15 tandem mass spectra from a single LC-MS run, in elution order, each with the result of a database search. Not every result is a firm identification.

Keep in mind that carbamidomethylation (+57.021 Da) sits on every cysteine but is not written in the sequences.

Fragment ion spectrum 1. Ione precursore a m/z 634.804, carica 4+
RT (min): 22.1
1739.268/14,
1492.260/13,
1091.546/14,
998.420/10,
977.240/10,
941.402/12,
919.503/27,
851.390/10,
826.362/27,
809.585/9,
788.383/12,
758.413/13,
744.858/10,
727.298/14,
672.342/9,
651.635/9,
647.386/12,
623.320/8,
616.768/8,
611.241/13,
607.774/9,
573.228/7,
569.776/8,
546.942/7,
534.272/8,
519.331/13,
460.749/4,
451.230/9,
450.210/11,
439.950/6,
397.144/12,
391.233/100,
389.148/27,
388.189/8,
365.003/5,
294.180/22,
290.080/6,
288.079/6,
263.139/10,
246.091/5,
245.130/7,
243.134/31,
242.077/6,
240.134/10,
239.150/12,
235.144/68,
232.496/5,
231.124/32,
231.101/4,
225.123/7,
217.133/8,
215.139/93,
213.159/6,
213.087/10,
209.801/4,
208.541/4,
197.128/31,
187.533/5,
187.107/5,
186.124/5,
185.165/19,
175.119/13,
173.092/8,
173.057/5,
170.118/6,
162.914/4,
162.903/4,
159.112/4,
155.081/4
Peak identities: 294.180 y(2) | 391.233 y(3) | 519.331 y(4) | 647.386 y(5) | 919.503 y(8) | 1091.546 y(10) | 851.390 y(16)++ | 243.134 b(2) | 758.413 y(6)-NH3 | 225.123 b(2)-H2O | 388.189 b(3)-H2O | 607.774 b(11)-NH3++ | 215.139 a(2) | 397.144 internal-HGSD
Best candidate: ELYVSDKHGSDVDGDGSQQKPFK (fairly high, 90%)
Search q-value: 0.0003 | Precursor neutral mass: 2535.187 Da

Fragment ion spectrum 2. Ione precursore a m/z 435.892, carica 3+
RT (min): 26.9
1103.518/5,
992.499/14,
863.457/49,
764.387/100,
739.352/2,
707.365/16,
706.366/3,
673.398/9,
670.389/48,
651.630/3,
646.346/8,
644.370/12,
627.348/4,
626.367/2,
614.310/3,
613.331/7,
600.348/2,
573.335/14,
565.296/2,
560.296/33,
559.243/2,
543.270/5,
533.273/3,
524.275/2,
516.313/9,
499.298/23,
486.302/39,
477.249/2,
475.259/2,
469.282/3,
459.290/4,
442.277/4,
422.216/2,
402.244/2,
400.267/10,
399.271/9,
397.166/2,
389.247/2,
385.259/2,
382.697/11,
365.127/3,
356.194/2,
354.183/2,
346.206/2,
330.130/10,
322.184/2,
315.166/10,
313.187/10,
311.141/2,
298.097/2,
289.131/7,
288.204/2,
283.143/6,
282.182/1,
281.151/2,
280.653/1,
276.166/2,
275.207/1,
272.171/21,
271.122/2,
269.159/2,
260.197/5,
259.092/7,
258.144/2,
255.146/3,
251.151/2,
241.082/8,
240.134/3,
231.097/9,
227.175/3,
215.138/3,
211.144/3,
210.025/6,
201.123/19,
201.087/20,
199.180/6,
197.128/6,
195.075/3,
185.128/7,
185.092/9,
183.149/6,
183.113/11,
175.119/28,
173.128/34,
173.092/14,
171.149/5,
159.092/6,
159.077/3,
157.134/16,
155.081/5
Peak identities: 175.119 y(1) | 272.171 y(2) | 400.267 y(3) | 560.296 y(4) | 280.653 y(4)++ | 707.365 y(5) | 354.183 y(5)++ | 764.387 y(6) | 382.697 y(6)++ | 863.457 y(7) | 992.499 y(8) | 185.128 b(2) | 255.146 y(2)-NH3 | 543.270 y(4)-NH3 | 524.275 b(5)-H2O | 157.134 a(2) | 330.130 internal-AEE | 365.127 internal-GFC
Best candidate: LAEEVGFCKPR (high, 99%)
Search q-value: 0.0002 | Precursor neutral mass: 1304.654 Da

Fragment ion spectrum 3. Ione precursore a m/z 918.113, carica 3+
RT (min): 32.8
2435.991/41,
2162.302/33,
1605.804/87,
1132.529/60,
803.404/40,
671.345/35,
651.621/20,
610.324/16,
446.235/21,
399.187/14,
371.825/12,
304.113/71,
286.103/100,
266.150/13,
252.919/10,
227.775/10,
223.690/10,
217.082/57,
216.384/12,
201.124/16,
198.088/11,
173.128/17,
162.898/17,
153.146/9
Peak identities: 446.235 y(5) | 671.345 y(7) | 1605.804 y(15) | 803.404 y(15)++ | 217.082 b(2) | 304.113 b(3) | 286.103 b(3)-H2O | 399.187 b(4)-H2O | 173.128 internal-SI-CO | 201.124 internal-SI
Best candidate: SESISQSGAAQTPPMQRPVEPQGGQGK (low, 60%)
Precursor neutral mass: 2751.317 Da

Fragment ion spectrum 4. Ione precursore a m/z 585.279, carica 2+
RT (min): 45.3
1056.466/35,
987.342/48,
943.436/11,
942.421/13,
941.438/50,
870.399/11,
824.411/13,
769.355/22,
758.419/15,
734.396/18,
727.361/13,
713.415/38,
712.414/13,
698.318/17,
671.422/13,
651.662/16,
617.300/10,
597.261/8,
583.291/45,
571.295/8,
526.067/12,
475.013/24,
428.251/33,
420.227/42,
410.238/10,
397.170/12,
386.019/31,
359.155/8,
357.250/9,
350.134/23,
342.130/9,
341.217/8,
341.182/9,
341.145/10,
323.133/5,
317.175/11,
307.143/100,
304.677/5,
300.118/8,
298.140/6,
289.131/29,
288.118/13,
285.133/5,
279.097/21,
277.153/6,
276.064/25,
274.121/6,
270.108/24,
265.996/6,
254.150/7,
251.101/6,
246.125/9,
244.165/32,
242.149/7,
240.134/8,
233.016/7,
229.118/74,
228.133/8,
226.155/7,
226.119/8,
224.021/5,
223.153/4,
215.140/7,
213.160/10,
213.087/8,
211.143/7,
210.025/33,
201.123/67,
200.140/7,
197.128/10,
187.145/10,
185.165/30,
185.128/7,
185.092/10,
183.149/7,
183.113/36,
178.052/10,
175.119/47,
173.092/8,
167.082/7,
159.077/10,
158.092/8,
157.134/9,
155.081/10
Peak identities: 307.143 y(2) | 420.227 y(3) | 583.291 y(4) | 698.318 y(5) | 769.355 y(6) | 870.399 y(7) | 941.438 y(8) | 1056.466 y(9) | 229.118 b(2) | 289.131 y(2)-H2O | 341.145 y(5)-NH3++ | 201.123 a(2) | 270.108 internal-DAT-H2O | 288.118 internal-DAT | 350.134 internal-ADY | 359.155 internal-DATA
Best candidate: IDATADYLCK (fairly high, 85%) / IDATADYICK (very low, 10%)
The I/L forms fit the peaks equally well.
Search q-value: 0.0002 | Precursor neutral mass: 1168.543 Da

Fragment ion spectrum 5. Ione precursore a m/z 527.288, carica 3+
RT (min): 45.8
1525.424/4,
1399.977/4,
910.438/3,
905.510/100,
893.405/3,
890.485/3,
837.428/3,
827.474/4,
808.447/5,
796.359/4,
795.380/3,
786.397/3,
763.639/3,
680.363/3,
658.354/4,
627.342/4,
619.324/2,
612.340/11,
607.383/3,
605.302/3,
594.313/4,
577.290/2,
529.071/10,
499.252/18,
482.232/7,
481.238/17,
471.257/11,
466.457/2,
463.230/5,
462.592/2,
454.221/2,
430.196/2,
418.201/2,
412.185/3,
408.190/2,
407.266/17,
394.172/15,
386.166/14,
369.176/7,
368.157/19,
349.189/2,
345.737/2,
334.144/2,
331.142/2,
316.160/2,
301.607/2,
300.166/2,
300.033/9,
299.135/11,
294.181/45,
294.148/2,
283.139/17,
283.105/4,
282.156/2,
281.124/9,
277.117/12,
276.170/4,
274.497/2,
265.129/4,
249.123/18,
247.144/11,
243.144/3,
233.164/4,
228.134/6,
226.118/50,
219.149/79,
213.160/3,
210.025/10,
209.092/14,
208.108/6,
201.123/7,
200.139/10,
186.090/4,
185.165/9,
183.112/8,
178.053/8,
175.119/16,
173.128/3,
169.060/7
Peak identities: 294.181 y(2) | 407.266 y(3) | 607.383 y(5) | 808.447 y(7) | 905.510 y(8) | 247.144 b(2) | 276.170 y(2)-H2O | 658.354 y(12)-H2O++ | 219.149 a(2) | 281.124 internal-PSN-H2O | 299.135 internal-PSN | 300.166 internal-GNK | 386.166 internal-PSNS | 499.252 internal-PSNSI | 612.340 internal-PSNSII
Best candidate: VFEGNKPSNSIIFK (fairly high, 90%)
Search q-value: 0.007 | Precursor neutral mass: 1578.842 Da

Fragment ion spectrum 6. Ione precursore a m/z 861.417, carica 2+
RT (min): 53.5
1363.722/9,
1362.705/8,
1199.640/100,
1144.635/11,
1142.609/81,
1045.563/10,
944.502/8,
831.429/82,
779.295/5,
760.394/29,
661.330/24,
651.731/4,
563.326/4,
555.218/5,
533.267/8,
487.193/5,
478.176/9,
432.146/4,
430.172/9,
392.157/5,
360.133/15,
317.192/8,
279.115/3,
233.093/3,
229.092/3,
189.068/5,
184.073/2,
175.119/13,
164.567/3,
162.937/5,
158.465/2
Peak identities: 175.119 y(1) | 317.192 y(3) | 533.267 y(5) | 661.330 y(6) | 760.394 y(7) | 831.429 y(8) | 944.502 y(9) | 1045.563 y(10) | 1142.609 y(11) | 1199.640 y(12) | 1362.705 y(13) | 189.068 b(2) | 360.133 b(4) | 229.092 internal-GGN | 392.157 internal-GGNY
Best candidate: MGGNYGPTIAVQSEAAR (high, 99%)
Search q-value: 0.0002 | Precursor neutral mass: 1720.819 Da

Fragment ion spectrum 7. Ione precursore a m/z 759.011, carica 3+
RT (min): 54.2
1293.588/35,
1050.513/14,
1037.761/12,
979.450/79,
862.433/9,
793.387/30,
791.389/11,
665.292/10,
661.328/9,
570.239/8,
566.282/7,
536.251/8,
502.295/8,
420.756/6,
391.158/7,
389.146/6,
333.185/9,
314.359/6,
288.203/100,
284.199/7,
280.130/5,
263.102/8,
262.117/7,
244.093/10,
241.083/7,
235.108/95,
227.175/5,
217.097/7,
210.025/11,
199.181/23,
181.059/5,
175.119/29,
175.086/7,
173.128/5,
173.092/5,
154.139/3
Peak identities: 175.119 y(1) | 536.251 y(4) | 665.292 y(5) | 793.387 y(6) | 979.450 y(8) | 263.102 b(2) | 391.158 b(3) | 235.108 a(2) | 244.093 internal-NE
Best candidate: DFQYNEEELKADKEEMTR (fairly high, 90%)
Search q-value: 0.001 | Precursor neutral mass: 2274.011 Da

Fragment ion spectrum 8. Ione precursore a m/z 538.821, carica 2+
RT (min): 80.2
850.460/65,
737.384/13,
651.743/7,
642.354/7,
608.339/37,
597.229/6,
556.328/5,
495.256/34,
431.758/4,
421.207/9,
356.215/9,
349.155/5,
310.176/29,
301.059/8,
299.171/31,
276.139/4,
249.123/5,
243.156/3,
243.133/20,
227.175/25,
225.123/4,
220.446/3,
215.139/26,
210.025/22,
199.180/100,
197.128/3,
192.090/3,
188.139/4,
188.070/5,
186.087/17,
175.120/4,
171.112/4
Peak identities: 310.176 y(2) | 495.256 y(4) | 608.339 y(5) | 737.384 y(6) | 850.460 y(7) | 227.175 b(2) | 421.207 y(3)-NH3 | 199.180 a(2) | 171.112 internal-LG | 186.087 internal-GQ | 215.139 internal-LE-CO | 225.123 internal-LE-H2O | 243.133 internal-LE | 299.171 internal-LGQ | 356.215 internal-ILE
Best candidate: LILELGQYK (high, 99%)
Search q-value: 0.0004 | Precursor neutral mass: 1075.627 Da

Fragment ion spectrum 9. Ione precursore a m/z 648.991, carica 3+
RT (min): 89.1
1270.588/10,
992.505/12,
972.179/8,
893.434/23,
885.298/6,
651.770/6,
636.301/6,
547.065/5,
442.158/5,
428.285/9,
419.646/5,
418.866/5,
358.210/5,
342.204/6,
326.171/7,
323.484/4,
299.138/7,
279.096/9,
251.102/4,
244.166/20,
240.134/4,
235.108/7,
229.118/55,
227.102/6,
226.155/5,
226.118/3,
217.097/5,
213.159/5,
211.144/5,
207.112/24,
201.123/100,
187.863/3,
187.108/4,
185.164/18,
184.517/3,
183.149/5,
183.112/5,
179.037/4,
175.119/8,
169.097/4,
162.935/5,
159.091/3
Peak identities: 244.166 y(2) | 358.210 y(3) | 893.434 y(7) | 992.505 y(8) | 1270.588 y(10) | 229.118 b(2) | 342.204 b(3) | 226.155 y(2)-H2O | 201.123 a(2) | 185.164 internal-LV-CO | 207.112 internal-AY-CO | 213.159 internal-LV | 235.108 internal-AY | 251.102 internal-YD-CO | 279.096 internal-YD | 442.158 internal-YYD
Best candidate: DLLVAYYDVDYEKNPK (fairly high, 90%)
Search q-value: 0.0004 | Precursor neutral mass: 1943.951 Da

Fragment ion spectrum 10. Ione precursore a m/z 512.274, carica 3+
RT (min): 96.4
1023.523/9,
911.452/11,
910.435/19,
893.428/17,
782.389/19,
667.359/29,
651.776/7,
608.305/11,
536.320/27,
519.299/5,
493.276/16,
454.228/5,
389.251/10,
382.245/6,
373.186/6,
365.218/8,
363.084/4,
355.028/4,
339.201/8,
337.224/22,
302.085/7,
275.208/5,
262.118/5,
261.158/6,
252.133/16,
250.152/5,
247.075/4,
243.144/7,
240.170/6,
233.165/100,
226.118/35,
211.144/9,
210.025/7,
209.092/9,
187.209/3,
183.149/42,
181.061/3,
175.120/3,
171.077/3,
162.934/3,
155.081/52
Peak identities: 275.208 y(2) | 389.251 y(3) | 536.320 y(4) | 667.359 y(5) | 782.389 y(6) | 910.435 y(7) | 1023.523 y(8) | 261.158 b(2) | 519.299 y(4)-NH3 | 893.428 y(7)-NH3 | 233.165 a(2) | 155.081 internal-PG | 183.149 internal-LP-CO | 211.144 internal-LP | 243.144 internal-NK | 247.075 internal-DM | 252.133 internal-PGP | 262.118 internal-FN | 339.201 internal-PLQ | 365.218 internal-LPGP | 454.228 internal-PLQD | 493.276 internal-PGPLQ | 608.305 internal-PGPLQD
Best candidate: FLPGPLQDMFNKK (high, 99%)
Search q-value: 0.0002 | Precursor neutral mass: 1533.800 Da

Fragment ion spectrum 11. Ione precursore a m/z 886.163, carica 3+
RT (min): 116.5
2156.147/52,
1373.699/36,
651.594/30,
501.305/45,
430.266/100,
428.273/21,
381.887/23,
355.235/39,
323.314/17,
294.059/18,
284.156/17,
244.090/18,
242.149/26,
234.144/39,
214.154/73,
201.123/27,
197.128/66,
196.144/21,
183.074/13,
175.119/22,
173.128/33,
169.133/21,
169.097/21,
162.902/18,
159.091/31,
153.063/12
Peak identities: 234.144 y(2) | 430.266 y(4) | 501.305 y(5) | 242.149 b(2) | 355.235 b(3) | 2156.147 b(21) | 214.154 a(2) | 169.097 internal-AP | 169.133 internal-PV-CO | 173.128 internal-VT-CO | 197.128 internal-PV | 201.123 internal-VT
Best candidate: QLLVTASSSQKPSDSVLTSLLAPVSK (low, 60%)
Precursor neutral mass: 2655.467 Da

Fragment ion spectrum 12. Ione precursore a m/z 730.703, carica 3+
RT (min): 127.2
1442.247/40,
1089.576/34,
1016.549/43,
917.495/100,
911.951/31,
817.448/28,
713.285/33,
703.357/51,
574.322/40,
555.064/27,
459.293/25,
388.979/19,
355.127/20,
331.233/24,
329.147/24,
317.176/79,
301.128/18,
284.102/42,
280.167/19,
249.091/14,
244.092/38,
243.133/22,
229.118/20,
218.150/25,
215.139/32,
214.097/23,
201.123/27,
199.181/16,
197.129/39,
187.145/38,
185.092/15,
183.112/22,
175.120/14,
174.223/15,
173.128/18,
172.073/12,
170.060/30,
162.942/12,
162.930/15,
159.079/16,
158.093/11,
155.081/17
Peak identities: 218.150 y(2) | 331.233 y(3) | 459.293 y(4) | 574.322 y(5) | 703.357 y(6) | 917.495 y(8) | 1016.549 y(9) | 301.128 b(2) | 201.123 y(2)-NH3 | 284.102 b(2)-NH3 | 713.285 b(6)-NH3 | 329.147 internal-DNV
Best candidate: WNTDNVLTTEVTLEDQLAK (fairly high, 90%)
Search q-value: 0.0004 | Precursor neutral mass: 2189.087 Da

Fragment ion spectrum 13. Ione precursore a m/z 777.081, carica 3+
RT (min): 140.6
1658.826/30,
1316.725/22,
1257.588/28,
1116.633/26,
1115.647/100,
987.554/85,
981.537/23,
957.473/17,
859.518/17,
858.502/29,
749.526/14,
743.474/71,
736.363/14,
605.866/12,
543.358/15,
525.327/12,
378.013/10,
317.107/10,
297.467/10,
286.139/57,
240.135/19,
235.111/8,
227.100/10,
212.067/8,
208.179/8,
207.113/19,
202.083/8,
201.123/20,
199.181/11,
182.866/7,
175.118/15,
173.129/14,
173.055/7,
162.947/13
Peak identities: 175.118 y(1) | 543.358 y(5) | 743.474 y(7) | 858.502 y(8) | 987.554 y(9) | 1115.647 y(10) | 173.055 b(2) | 286.139 b(3) | 736.363 b(14)++ | 605.866 y(11)-H2O++ | 173.129 internal-SI-CO | 201.123 internal-SI | 202.083 internal-NS | 317.107 internal-DNS
Best candidate: GDLLADSIDNSIKEDSLAALIR (fairly high, 90%)
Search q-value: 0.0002 | Precursor neutral mass: 2328.221 Da

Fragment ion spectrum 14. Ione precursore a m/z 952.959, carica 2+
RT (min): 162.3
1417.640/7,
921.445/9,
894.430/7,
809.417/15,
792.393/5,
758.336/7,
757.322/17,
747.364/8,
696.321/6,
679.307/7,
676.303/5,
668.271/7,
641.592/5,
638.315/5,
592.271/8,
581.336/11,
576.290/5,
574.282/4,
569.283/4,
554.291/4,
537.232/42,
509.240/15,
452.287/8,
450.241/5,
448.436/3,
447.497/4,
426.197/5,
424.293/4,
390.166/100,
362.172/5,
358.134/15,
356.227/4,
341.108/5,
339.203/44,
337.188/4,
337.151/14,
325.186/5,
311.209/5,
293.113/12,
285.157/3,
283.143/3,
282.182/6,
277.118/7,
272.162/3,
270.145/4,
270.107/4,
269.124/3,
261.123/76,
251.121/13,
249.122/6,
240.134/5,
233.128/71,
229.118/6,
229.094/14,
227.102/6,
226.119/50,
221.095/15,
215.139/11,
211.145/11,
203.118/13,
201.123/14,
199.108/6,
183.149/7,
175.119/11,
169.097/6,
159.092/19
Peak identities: 221.095 y(2) | 757.322 y(6) | 229.094 b(2) | 358.134 b(3) | 696.321 b(6) | 809.417 b(7) | 341.108 b(3)-NH3 | 679.307 b(6)-NH3 | 792.393 b(7)-NH3 | 921.445 b(8)-NH3
Best candidate: NNEPQLLEPIPYEFMA (fairly high, 90%)
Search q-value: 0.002 | Precursor neutral mass: 1903.903 Da

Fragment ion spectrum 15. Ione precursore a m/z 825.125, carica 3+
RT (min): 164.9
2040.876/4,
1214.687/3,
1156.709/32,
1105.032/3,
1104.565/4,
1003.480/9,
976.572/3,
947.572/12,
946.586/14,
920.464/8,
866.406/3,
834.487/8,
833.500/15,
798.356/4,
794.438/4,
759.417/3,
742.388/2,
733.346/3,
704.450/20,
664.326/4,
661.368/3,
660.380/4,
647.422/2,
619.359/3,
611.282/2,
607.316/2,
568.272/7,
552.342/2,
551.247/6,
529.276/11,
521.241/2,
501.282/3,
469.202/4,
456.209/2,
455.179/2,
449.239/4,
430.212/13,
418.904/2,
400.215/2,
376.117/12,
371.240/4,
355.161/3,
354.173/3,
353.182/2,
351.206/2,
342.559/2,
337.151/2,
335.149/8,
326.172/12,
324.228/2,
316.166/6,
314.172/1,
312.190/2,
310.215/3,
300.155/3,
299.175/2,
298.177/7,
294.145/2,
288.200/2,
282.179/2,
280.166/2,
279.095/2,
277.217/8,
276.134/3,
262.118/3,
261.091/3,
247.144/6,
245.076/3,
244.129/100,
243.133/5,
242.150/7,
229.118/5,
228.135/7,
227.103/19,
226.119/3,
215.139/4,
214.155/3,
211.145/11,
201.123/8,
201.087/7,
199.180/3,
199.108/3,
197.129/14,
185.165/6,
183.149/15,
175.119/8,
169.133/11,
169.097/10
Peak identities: 175.119 y(1) | 288.200 y(2) | 647.422 y(5) | 704.450 y(6) | 833.500 y(7) | 946.586 y(8) | 1156.709 y(10) | 201.087 b(2) | 314.172 b(3)
Best candidate: AELATEEYIPVTPILEGFVILR (low, 45%) / AELATEEYLPVTPILEGFVILR (low, 45%)
The I/L forms fit the peaks equally well.
Precursor neutral mass: 2472.353 Da

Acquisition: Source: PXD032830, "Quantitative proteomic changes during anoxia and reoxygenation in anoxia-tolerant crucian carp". Sample conditions: organism: Carassius carassius. Cleavage enzyme: trypsin. Instrument = Q Exactive.